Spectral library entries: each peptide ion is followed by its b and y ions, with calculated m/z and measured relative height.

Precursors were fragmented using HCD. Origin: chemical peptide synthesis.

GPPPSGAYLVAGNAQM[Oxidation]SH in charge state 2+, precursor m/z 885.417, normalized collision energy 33
155.081 100 b2
156.077 31 y1
243.109 20 y2
252.134 25 b3
349.187 6 b4
390.144 13 y3
436.219 4 b5
493.241 5 b6
518.203 5 y4
564.278 6 b7
589.240 6 y5
703.283 4 y6
727.341 5 b8
759.854 2 y15++
760.304 16 y7
808.380 22 y16++
831.341 23 y8
840.425 5 b9
856.907 2 y17++
930.410 11 y9
939.493 4 b10
1010.531 3 b11
1043.494 6 y10
1206.557 6 y11
1252.632 1 b14
1277.594 2 y12
1334.616 3 y13
1421.648 2 y14
1518.701 11 y15
1615.753 14 y16

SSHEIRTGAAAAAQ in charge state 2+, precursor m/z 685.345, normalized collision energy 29
147.076 57 y1
218.114 41 y2
289.151 9 y3
312.130 9 b3
360.188 4 y4
431.225 2 y5
434.717 1 b8++
441.173 12 b4
470.236 7 b9++
505.754 30 b10++
541.273 76 b11++
554.257 5 b5
576.791 100 b12++
598.313 24 y12++
612.310 48 b13++
641.829 1 y13++
660.331 1 y8
710.358 5 b6
811.406 2 b7
816.432 7 y9
868.427 2 b8
929.516 8 y10
939.464 5 b9
1010.501 10 b10
1058.559 10 y11
1081.538 17 b11
1152.576 26 b12
1195.618 8 y12
1223.613 27 b13

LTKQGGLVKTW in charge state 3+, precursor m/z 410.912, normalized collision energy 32
205.097 90 y1
215.139 14 b2
306.145 100 y2
434.240 90 y3
508.798 28 y9++
533.308 43 y4
559.322 31 y10++
585.336 29 b6
698.420 6 b7
703.414 5 y6
760.435 37 y7
888.494 32 y8

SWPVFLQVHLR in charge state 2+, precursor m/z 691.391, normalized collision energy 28
175.119 2 y1
274.119 16 b2
288.203 2 y2
371.171 3 b3
425.262 4 y3
456.774 5 y7++
470.240 1 b4
506.309 2 y8++
524.330 4 y4
554.835 100 y9++
647.875 2 y10++
652.389 8 y5
765.473 9 y6
912.541 19 y7
1011.610 5 y8
1108.663 24 y9

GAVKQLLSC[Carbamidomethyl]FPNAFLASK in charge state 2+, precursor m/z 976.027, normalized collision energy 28
234.145 25 y2
305.182 33 y3
356.229 17 b4
418.266 25 y4
484.288 42 b5
565.334 17 y5
597.372 58 b6
693.864 8 b13++
710.456 75 b7
797.488 17 b8
847.467 67 y8
862.464 50 y15++
911.998 17 y16++
957.519 17 b9
994.536 33 y9
1104.587 33 b10
1154.566 42 y10
1241.598 100 y11
1354.682 67 y12
1467.766 33 y13
1595.825 25 y14

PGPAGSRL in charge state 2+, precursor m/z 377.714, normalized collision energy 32
155.081 23 b2
252.134 2 b3
300.677 36 y6++
323.171 1 b4
329.188 2 y7++
375.235 2 y3
432.257 34 y4
503.294 59 y5
600.346 39 y6
657.368 100 y7

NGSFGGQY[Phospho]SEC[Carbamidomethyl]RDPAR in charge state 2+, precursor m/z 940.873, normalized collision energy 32
172.072 3 b2
175.119 13 y1
246.156 1 y2
259.104 2 b3
343.209 100 y3
458.236 3 y4
614.337 1 y5
709.780 4 y11++
738.290 8 y12++
774.368 4 y6
811.825 5 y13++
855.341 8 y14++
883.851 9 y15++
891.303 1 b8
990.442 2 y8
1233.472 2 y9
1361.530 1 y10
1423.510 1 b12
1475.573 2 y12
1538.537 20 b13

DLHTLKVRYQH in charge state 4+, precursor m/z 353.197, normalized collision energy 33
156.077 100 y1
229.118 1 b2
302.154 4 y4++
315.187 2 y7+++
348.870 5 y8+++
351.688 41 y5++
366.177 8 b3
394.556 52 y9+++
415.735 29 y6++
432.251 3 y10+++
447.199 3 y3
467.225 3 b4
472.277 11 y7++
522.801 16 y8++
603.300 4 y4
702.368 8 y5
830.463 6 y6

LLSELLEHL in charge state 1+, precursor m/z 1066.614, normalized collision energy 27
227.175 5 b2
269.161 100 y2
398.203 52 y3
443.250 30 b4
511.287 35 y4
556.334 43 b5
624.372 29 y5
669.418 21 b6
798.461 33 b7
840.446 29 y7
935.520 99 b8
953.530 29 y8

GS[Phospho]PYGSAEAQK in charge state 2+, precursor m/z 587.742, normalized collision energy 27
147.113 17 y1
225.027 4 b2
275.171 5 y2
346.208 14 y3
427.206 1 y8++
475.251 6 y4
475.733 100 y9++
485.143 2 b4
546.288 12 y5
633.320 14 y6
690.342 73 y7
853.405 60 y8
950.458 9 y9

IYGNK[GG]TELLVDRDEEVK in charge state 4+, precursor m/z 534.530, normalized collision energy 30
147.113 37 y1
246.181 49 y2
277.155 23 b2
334.176 3 b3
345.682 3 b5++
368.196 2 y9+++
375.224 3 y3
388.201 9 y6++
396.206 2 b6++
445.714 6 y7++
448.219 4 b4
495.249 37 y8++
504.266 11 y4
544.618 5 b13+++
551.791 57 y9++
563.300 10 y13+++
587.632 2 b14+++
601.315 32 y14+++
608.333 83 y10++
620.322 38 y15+++
663.669 3 b16+++
672.854 71 y11++
674.676 99 y16+++
690.357 4 b5
723.378 100 y12++
775.394 4 y6
791.405 3 b6
816.423 5 b13++
844.447 15 y13++
890.421 8 y7
901.468 8 y14++
920.447 8 b7
929.979 15 y15++
989.490 8 y8
1033.531 4 b8
1102.574 3 y9

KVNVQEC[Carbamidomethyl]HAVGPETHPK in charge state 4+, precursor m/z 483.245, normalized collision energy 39
147.113 38 y1
191.116 5 y3++
228.171 5 b2
244.166 100 y2
342.214 8 b3
354.687 13 y6++
381.224 15 y3
383.198 7 y7++
441.282 13 b4
482.272 20 y4
498.240 47 b8++
533.759 25 b9++
611.315 23 y5
611.803 22 b11++
616.796 5 y11++
698.383 5 b6
708.367 10 y6
765.389 20 y7
858.414 20 b7
864.457 7 y8
935.495 8 y9
995.473 5 b8